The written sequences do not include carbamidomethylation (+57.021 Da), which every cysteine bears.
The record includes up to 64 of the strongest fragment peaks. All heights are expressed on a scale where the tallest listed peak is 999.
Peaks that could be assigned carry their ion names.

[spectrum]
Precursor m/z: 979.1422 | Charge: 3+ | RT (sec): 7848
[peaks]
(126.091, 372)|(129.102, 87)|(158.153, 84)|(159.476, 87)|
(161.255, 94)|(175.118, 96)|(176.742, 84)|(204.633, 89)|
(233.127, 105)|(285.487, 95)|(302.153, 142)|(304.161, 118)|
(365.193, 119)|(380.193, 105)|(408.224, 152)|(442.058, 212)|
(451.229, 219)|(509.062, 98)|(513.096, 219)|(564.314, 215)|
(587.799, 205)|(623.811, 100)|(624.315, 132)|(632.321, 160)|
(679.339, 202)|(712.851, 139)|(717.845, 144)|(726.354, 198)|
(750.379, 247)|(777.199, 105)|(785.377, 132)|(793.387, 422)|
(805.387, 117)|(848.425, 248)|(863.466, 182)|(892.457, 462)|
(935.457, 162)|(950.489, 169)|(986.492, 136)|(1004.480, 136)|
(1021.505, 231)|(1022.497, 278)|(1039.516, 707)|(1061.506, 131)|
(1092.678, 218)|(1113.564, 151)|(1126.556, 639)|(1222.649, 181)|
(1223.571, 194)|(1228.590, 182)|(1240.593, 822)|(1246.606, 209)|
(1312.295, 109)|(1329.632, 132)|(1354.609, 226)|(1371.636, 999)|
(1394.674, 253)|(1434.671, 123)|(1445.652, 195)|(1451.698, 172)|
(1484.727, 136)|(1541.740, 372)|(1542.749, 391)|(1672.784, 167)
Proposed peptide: none found
Observed mass: 2934.405 Da

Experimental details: The analysed material came from Homo sapiens. Cross-linking mass spectrometry of recombinant DNMT3A1 (residues 1-427) bound to H3Kc36me2-modified nucleosomes, to map the interfaces between the methyltransferase and the nucleosome. All runs come from one cross-linked complex and are repeat injections or replicates, with no condition groups. DNMT3A1(1-427):H3Kc36me2 nucleosome complex cross-linked with EDC/sulfo-NHS, high-MW SDS-PAGE bands excised, trypsin digested, StageTip desalted; EASY-Spray 50 cm C18 nanoLC, Orbitrap Fusion Lumos, DDA, HCD, high/high acquisition. Recorded for this sample: material: recombinant DNMT3A1 (1-427) in complex with H3Kc36me2 nucleosomes; treatment: EDC/sulfo-NHS cross-linking; extract: gel bands above DNMT3A1 1-427, tryptic digest. Cleavage enzyme: trypsin. Analysis was carried out on Orbitrap Fusion Lumos.